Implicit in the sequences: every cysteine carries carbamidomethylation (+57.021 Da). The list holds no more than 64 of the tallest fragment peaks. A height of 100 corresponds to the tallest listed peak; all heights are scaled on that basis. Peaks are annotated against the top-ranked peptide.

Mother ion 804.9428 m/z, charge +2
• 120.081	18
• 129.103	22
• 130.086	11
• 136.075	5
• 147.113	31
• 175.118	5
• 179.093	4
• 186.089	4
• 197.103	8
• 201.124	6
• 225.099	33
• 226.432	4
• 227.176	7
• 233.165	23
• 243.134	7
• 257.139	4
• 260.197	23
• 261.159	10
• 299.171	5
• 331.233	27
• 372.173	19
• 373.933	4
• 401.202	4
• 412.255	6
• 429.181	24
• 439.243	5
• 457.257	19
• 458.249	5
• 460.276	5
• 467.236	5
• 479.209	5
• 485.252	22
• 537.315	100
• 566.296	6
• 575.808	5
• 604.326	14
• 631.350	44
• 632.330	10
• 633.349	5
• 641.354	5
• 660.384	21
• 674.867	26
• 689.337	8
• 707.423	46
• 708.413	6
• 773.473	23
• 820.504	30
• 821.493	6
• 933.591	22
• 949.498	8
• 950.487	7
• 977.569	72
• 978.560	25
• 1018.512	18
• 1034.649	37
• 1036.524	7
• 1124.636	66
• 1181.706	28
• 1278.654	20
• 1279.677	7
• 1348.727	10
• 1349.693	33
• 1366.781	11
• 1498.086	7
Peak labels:
120.081 → immonium F
129.103 → y1-18
130.086 → y1-17
147.113 → y1
197.103 → SH-28 internal
201.124 → LS internal
225.099 → SH internal
233.165 → a2
243.134 → LE internal
260.197 → y2
261.159 → b2
331.233 → y3
401.202 → SLEA internal
457.257 → a4
460.276 → y4
467.236 → b4-18
485.252 → b4
566.296 → b10-18^2
631.350 → y11^2
660.384 → y6
674.867 → y12^2
689.337 → b6
773.473 → y7
949.498 → b8
977.569 → y9
1018.512 → b9-18
1036.524 → b9
1124.636 → y10
1278.654 → b11
1348.727 → y12
1349.693 → b12
Suggested sequence: FLSHFGFLSLEALK
Confidence: confident
Not ruled out: none
Modifications: none
Chemical formula: C79H117N17O19
Monoisotopic mass: 1607.8712 Da
Precursor mass error: -0.1 ppm
Matched intensity: 57%
From protein: Ral GTPase-activating protein subunit beta (RALGAPB, Q86X10)
Position in protein: 1111-1124
Species: Homo sapiens
Order taken from the database: F1-L2

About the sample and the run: The sample derives from Homo sapiens. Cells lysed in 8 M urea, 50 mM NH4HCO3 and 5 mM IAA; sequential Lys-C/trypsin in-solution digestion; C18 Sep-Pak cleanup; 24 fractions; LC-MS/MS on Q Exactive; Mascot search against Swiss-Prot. Sample details: run type: fraction series; strain: Hep3B; material: cells; health: hepatocellular carcinoma; method: Q Exactive, data-dependent LC-MS/MS; fraction: fraction 23. For these spectra the fragmentation method was HCD.